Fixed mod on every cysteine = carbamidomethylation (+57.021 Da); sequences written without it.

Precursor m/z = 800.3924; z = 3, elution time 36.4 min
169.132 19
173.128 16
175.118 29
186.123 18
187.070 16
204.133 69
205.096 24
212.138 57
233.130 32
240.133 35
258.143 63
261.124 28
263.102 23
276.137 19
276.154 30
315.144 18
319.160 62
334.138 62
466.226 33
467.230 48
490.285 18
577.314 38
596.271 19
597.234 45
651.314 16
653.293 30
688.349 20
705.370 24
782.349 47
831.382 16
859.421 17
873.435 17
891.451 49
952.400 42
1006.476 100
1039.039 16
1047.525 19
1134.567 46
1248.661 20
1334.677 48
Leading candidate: KM[Oxidation]IFDEDGISLKDWQSTLEK
Match probability: 99%
Runners-up: none found
Mods: oxidation on M2
Theoretical neutral mass: 2398.1726 Da
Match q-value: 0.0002
Species: Flavobacterium johnsoniae
Measured neutral mass: 2398.155 Da
Stretches of unproven order: K1-M2, I3-D5, E6-G8, S10-L11, T17-L18, E19-K20
Ions assigned: {"b2-CH4SO": 212.14, "y2-H2O": 258.14, "b2": 276.14, "y2": 276.15, "y4": 490.29, "y5": 577.31, "b5": 651.31, "y6-NH3": 688.35, "y6": 705.37, "b7-CH4SO": 831.38, "y7-H2O": 873.44, "y7": 891.45, "b8": 952.40, "y8": 1006.48, "y9": 1134.57, "y11": 1334.68}

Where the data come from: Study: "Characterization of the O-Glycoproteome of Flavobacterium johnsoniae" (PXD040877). The sample originates from Flavobacterium johnsoniae UW101. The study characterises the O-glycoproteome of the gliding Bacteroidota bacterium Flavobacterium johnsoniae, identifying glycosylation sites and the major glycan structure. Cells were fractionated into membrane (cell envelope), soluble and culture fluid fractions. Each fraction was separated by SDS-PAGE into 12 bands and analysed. Sample details: strain: UW101; material: soluble fraction; extract: SDS-PAGE gel bands, trypsin digest. The enzyme used for digestion was trypsin. Instrument: Orbitrap Fusion Lumos.